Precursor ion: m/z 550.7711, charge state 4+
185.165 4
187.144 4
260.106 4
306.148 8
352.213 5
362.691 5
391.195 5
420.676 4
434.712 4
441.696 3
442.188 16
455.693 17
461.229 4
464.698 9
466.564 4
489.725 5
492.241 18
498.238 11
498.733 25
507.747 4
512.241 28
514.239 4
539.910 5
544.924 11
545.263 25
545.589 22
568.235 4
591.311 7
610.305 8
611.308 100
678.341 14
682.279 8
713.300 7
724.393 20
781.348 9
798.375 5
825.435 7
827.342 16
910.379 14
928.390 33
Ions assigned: 391.20 -> y3, 492.24 -> y4, 591.31 -> y5, 678.34 -> y6, 568.24 -> b5, 682.28 -> b6, 781.35 -> b7, 512.24 -> b8²⁺
Plausible peptides: {"HSEDVNVK[GG]VSNAQSVTSER": "very likely"}
Calculated mass: 2199.0516 Da
Intensity explained: 19%
Species: Homo sapiens
Precursor neutral mass: 2199.055 Da
Order taken from the database: H1-V5, V9-Q13, S17-R19

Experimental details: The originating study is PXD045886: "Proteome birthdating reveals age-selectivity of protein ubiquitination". Derived from Homo sapiens. The sample: treatment: vehicle (DMSO). The protease here was trypsin. Instrument: Orbitrap Fusion Lumos; fragmentation: HCD.